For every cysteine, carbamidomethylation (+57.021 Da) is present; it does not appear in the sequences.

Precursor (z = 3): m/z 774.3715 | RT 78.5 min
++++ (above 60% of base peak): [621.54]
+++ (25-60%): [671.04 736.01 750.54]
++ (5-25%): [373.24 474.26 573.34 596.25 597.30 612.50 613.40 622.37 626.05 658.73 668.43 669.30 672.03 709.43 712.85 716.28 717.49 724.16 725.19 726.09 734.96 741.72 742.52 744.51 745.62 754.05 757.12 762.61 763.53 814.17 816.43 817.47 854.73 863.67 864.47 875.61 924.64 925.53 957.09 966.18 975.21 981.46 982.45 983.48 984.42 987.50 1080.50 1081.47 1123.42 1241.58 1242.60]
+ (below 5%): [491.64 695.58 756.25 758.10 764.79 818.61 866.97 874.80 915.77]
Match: S(ph)LEGEVASQVPNTLNEVTPEK
Match probability: 95%
Close rivals: SLEGEVAS(ph)QVPNTLNEVTPEK (prob. 5%)
Mods: phosphorylation on S1; Calculated monoisotopic mass: 2320.0836 Da; Error: +3.9 ppm; Cleavages seen: 9 of 20; Measured neutral mass: 2320.093 Da
Assignments (best match): 373.24 (y3+), 474.26 (y4+), 573.34 (y5+), 596.25 (b5+), 597.30 (b6-H3PO4+ or b12-H3PO4++), 612.50 (y11-H2O++), 621.54 (y11++), 668.43 (b7-H3PO4+), 669.30 (b7-H3PO4+ iso1), 671.04 (y12++), 726.09 (y13-H2O++), 734.96 (y13++), 741.72 (prec-H3PO4+++), 744.51 (b14-H2O++), 814.17 (y15++), 816.43 (y7+), 817.47 (y7+ iso1), 863.67 (y16++), 875.61 (b17-H3PO4++), 924.64 (b17++), 966.18 (b18-H2O++), 975.21 (b18++), 981.46 (b9+), 982.45 (b10-H3PO4+), 983.48 (b10-H3PO4+ iso1), 1080.50 (b10+), 1081.47 (b10+ iso1), 1241.58 (y11+), 1242.60 (y11+ iso1)

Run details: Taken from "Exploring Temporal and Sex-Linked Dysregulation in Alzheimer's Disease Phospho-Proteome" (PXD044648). Organism(s): Mus musculus. Sample conditions: material: hippocampus; time: 9 months of age; extract: TiO2-enriched phosphopeptides. Proteins were subjected to digestion with trypsin. Instrument and fragmentation method: LTQ Orbitrap Elite, CID. Fragment masses are of low resolution, good to about 0.5 m/z.